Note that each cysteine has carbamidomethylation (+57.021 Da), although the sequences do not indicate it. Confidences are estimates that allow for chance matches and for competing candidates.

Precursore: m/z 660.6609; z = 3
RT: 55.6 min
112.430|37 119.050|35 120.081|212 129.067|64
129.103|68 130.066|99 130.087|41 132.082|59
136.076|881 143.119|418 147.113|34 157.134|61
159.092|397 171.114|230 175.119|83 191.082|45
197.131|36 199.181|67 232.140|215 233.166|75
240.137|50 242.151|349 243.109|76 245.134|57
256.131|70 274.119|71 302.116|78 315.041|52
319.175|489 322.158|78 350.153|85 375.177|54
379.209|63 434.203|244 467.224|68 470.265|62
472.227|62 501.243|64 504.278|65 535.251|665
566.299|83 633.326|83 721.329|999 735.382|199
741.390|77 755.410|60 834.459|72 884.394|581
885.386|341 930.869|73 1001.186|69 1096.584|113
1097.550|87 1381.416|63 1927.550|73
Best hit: GIAIDWVAGNVYWTDSGR
How sure: 99%
Could also be: none in contention
Matched intensity: 70%
Backbone bonds with an ion: 11 of 17
Neutral mass: 1978.961 Da
Order not shown by the fragments: G1-I2, I4-D5, W6-V7, A8-V11
Fragment assignments:
129.067: int(AG)
136.076: imm(Y)
143.119: a2+
159.092: imm(W)
171.114: b2+
175.119: y1+
232.140: y2+
242.151: b3+
243.109: int(AGN)
274.119: int(DW-CO)
302.116: int(DW)
319.175: y3+
322.158: int(YW-CO)
350.153: int(YW)
434.203: y4+
470.265: b5+
535.251: y5+
721.329: y6+
755.410: b7+
884.394: y7+
1096.584: b11+

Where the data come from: The sample was taken from Homo sapiens. For digestion, trypsin was used. Fragmentation technique: HCD.